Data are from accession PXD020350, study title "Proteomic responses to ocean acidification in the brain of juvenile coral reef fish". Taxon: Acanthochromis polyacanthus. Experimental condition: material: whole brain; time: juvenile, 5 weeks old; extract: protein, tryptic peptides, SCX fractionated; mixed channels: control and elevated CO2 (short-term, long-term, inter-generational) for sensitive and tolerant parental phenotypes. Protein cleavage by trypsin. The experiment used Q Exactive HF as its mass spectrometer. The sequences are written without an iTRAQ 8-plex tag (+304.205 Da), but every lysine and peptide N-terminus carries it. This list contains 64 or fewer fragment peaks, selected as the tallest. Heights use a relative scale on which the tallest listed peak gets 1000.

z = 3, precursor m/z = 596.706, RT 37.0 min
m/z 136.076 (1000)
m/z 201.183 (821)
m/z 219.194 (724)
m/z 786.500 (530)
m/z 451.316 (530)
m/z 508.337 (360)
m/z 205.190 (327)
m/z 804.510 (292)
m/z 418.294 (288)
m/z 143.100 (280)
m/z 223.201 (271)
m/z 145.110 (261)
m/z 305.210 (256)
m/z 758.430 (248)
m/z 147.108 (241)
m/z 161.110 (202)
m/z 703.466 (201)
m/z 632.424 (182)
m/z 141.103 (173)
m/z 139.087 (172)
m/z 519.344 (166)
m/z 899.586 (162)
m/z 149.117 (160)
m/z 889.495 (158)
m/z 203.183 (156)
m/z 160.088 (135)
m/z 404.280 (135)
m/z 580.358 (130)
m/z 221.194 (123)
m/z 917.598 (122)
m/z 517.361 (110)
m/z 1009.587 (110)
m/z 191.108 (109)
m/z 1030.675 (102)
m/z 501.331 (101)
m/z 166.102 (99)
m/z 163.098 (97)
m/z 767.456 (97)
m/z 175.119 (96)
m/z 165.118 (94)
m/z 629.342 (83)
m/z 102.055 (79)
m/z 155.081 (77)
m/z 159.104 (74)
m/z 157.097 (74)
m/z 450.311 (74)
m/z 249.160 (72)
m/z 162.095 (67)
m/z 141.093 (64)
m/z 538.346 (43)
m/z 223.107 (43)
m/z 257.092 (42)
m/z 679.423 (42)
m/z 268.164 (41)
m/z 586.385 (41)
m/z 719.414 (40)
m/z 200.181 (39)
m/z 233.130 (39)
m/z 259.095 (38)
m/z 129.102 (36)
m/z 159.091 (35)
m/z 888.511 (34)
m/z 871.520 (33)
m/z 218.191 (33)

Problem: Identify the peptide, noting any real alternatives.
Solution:
  LTLATLLYSGK (very high, 99%)

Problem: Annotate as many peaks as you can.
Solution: y1+ +K 451.316; y2+ +G 508.337; y4+ +YS 758.430; y5+ +L 871.520; b1+ +L 418.294; b2+ +T 519.344; b3+ +L 632.424; b4+ +A 703.466; b5+ +T 804.510; b6+ +L 917.598; b7+ +L 1030.675; b2-H2O+ 501.331; b5-H2O+ 786.500; b6-H2O+ 899.586; imm Y 136.076; tag ion 305.210

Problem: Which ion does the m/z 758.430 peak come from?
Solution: Ion y4+ is the peak at m/z 758.430: the last 4 residues (YSGK), charge 1+.